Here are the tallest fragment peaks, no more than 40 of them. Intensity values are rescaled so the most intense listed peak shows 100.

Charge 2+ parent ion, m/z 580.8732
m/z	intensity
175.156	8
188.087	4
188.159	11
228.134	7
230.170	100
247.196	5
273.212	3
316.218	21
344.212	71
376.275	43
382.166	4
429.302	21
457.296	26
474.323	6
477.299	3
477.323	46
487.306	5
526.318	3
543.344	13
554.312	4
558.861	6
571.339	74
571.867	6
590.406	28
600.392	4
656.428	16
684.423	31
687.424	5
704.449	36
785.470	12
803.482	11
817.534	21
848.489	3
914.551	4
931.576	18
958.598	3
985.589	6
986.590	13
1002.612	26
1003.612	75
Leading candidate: (tmt)-NGGLITK(tmt) (prob. 0.80)
Fragment annotation:
* 230.170 = intact tag
* 571.339 = b4+
* 344.212 = b1+
* 477.323 = y2+
* 376.275 = y1+
* 684.423 = b5+
* 590.406 = y3+
* 316.218 = a1+
* 817.534 = y6+
* 656.428 = a5+
* 543.344 = a4+
* 785.470 = b6+
* 228.134 = int(GGL)
* 571.867 = parent-H2O++
* 554.312 = b4-NH3+

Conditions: enzyme=trypsin. Measurements were performed with Orbitrap Fusion Lumos as the instrument.